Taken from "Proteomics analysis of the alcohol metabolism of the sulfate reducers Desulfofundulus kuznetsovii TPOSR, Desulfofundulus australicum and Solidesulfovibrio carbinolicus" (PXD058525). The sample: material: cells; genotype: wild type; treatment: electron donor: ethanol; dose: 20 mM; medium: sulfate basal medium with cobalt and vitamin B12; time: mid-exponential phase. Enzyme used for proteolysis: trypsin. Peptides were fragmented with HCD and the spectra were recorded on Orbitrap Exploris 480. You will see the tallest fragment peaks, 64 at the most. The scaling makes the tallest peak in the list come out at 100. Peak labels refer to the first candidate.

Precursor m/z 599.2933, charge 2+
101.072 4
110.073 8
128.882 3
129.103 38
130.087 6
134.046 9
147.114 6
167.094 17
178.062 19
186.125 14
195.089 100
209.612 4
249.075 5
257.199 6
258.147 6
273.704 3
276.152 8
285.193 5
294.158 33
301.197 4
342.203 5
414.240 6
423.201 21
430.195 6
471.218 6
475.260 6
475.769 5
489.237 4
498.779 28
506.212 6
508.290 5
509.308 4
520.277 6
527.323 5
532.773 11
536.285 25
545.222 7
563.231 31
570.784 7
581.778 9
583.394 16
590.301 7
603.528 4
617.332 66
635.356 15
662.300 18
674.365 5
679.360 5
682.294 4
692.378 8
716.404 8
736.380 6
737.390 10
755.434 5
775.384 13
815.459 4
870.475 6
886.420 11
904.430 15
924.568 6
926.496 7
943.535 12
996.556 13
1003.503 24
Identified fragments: y1 at 134.046; y2 at 249.075; y4 at 506.212; y5 at 563.231; y6 at 662.300; y7 at 775.384; y8 at 904.430; y9 at 1003.503; y10++ at 570.784; b2 at 195.089; b3 at 294.158; b4 at 423.201; b5 at 536.285; b6 at 635.356; b7 at 692.378; b9++ at 475.260; b10++ at 532.773; y5-H2O at 545.222; y8-H2O at 886.420; b7-H2O at 674.365; a2 at 167.094; a5 at 508.290; int(GK) at 186.125; int(KE) at 258.147; int(VGK) at 285.193; int(VEL) at 342.203; int(VGKE) at 414.240; int(GKED) at 430.195; imm(H) at 110.073
Proposed peptides: {"GHVELVGKEDD": 0.99}
Formula: C50H80N14O20; Monoisotopic mass: 1196.5673 Da; Cleavages seen: 9 of 10; Protein: [Fe-S]-binding protein (C3Y92_12720, A0A4P6HLM2); Location: 50-60; Termini: one end was not made by the enzyme; Residues whose order the peaks leave open: K8-E9